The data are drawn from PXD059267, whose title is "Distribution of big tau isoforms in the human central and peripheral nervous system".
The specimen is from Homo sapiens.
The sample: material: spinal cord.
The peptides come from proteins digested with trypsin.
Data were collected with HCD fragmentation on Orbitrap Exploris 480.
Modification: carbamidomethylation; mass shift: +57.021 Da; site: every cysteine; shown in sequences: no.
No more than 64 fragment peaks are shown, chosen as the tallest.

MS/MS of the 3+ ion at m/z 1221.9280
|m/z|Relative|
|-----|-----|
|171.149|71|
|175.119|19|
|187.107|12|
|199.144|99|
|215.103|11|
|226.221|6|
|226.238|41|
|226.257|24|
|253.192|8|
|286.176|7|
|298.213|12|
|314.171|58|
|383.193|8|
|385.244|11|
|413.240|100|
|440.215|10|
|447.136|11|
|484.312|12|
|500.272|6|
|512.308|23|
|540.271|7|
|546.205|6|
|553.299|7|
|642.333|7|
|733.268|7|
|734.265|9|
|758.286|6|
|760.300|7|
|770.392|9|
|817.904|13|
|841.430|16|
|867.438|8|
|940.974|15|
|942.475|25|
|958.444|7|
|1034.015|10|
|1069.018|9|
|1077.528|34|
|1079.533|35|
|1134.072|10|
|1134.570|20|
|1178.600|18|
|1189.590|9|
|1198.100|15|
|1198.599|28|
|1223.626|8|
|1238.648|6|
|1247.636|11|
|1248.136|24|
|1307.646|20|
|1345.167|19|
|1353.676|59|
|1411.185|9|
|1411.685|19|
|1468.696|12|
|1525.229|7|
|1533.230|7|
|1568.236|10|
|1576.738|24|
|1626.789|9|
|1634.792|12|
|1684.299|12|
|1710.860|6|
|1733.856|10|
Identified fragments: 175.119 [y1], 642.333 [y5], 770.392 [y6], 841.430 [y7], 942.475 [y8], 1079.533 [y9], 540.271 [y9(2+)], 1178.600 [y10], 1307.646 [y11], 1634.792 [y14], 817.904 [y14(2+)], 1733.856 [y15], 867.438 [y15(2+)], 940.974 [y16(2+)], 1034.015 [y17(2+)], 1077.528 [y18(2+)], 1134.072 [y19(2+)], 1198.100 [y20(2+)], 1247.636 [y21(2+)], 1353.676 [y23(2+)], 1411.185 [y24(2+)], 1468.696 [y25(2+)], 1533.230 [y26(2+)], 1576.738 [y27(2+)], 199.144 [b2], 298.213 [b3], 413.240 [b4], 512.308 [b5], 958.444 [b9], 1069.018 [y18-NH3(2+)], 1189.590 [y20-NH3(2+)], 1345.167 [y23-NH3(2+)], 1568.236 [y27-NH3(2+)], 171.149 [a2], 385.244 [a4], 484.312 [a5], 187.107 [int(VS)], 215.103 [int(VD)], 314.171 [int(VVD)], 440.215 [int(PDVQ)], 447.136 [int(SEDD)], 553.299 [int(PDVQI)], 1134.570 [y19(2+) 13C], 1198.599 [y20(2+) 13C], 1248.136 [y21(2+) 13C], 1411.685 [y24(2+) 13C]
Match: VVVDVSEDDPDVQISWFVNNVEVHTAQTQTHR
Match probability: 99%
Also possible: none in contention
PTMs: none; Theoretical neutral mass: 3662.7601 Da; Precursor mass error: +0.6 ppm; Bonds covered: 24 of 31; Cleavage: one end was not made by the enzyme; Order not shown by the fragments: P10-D11, N19-V21, T28-H31